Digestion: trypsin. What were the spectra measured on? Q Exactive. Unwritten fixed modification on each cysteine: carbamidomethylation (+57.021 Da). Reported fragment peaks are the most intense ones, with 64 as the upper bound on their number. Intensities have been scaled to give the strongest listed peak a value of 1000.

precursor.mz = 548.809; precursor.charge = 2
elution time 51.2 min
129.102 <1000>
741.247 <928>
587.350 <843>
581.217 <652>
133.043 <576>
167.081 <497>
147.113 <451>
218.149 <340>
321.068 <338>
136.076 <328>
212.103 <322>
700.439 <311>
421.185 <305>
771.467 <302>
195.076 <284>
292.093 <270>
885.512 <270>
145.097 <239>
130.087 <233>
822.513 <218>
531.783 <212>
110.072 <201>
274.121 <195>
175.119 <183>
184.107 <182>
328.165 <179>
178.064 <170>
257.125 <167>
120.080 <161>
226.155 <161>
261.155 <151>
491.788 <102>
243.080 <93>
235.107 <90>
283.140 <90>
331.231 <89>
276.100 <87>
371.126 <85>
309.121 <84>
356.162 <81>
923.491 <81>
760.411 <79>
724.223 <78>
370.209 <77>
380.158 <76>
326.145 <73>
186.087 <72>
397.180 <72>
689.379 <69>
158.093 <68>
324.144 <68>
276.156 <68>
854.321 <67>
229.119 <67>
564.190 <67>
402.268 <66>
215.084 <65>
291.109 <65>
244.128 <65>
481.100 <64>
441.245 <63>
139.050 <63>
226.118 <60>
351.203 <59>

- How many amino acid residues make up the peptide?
  It has 11 residues.

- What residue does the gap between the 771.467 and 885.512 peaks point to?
  The gap amounts to 114.045; the matching residue is asparagine (N) at residue mass 114.043.

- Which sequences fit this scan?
  NPNAIGQAIAK (prob. 99%)

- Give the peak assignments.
  129.102	y1-H2O
130.087	y1-NH3
147.113	y1
184.107	a2
195.076	b2-NH3
212.103	b2
218.149	y2
257.125	internal-GQA
283.140	internal-PNA
309.121	b3-NH3
326.145	b3
331.231	y3
370.209	internal-AIGQ
380.158	b4-NH3
397.180	b4
402.268	y4
491.788	y10++
587.350	y6
700.439	y7
771.467	y8
885.512	y9

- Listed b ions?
  b2, b3 and b4.

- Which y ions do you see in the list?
  y1, y2, y3, y4, y6, y7, y8, y9 and y10.

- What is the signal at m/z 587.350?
  Assignment for m/z 587.350: y6, i.e. the last 6 residues (GQAIAK), charge 1+.